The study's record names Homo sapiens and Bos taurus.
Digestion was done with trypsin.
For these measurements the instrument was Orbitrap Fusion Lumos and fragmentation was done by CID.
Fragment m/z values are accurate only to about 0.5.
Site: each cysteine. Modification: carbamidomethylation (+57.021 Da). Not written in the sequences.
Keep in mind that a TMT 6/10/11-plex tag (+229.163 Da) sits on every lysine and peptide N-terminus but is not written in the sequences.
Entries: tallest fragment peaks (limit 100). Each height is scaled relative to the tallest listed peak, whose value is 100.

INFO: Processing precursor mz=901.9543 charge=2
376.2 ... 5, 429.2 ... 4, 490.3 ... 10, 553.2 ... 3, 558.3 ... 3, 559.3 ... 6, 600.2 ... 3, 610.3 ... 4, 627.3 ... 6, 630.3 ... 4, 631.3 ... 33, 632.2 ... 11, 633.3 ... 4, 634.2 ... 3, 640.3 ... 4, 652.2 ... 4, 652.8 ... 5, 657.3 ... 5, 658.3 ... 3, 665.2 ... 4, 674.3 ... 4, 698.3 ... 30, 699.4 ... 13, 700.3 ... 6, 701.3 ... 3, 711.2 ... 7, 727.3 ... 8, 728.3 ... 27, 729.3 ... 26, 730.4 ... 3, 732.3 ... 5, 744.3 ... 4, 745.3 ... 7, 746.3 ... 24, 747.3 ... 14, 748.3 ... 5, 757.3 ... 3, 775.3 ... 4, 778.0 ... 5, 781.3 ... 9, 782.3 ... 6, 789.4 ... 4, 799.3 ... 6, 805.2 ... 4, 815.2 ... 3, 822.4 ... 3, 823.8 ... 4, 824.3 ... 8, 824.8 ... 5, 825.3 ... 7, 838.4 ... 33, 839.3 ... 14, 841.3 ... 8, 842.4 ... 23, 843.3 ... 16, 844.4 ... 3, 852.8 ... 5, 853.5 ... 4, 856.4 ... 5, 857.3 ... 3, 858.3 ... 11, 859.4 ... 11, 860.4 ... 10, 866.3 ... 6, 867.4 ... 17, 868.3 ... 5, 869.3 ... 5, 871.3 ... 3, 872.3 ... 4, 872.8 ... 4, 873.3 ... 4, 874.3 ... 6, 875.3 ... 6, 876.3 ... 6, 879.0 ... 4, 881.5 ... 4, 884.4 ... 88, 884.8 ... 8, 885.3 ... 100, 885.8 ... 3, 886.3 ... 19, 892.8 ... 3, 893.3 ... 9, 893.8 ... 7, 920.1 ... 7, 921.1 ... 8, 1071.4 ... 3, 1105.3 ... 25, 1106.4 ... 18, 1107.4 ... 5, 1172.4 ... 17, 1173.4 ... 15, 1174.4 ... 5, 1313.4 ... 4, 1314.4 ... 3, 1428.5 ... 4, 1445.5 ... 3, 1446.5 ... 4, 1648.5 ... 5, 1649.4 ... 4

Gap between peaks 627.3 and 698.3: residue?
That is a gap of 71.0, so it matches alanine (A) (residue mass 71.0).

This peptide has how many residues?
13 amino acid residues.

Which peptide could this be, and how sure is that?
QASDTGSNDAHNK
Confidence in the match: firm
Close rivals: -

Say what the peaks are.
| m/z | ion |
|---|---|
| 376.2 | y1 |
| 429.2 | b2 |
| 490.3 | y2 |
| 610.3 | y3-NH3 |
| 627.3 | y3 |
| 631.3 | b4 |
| 632.2 | b4 M+1 |
| 698.3 | y4 |
| 699.4 | y4 M+1 |
| 732.3 | b5 |
| 789.4 | b6 |
| 858.3 | b7-H2O |
| 1105.3 | b9 |
| 1106.4 | b9 M+1 |
| 1172.4 | y9 |
| 1173.4 | y9 M+1 |
| 1313.4 | b11 |
| 1314.4 | b11 M+1 |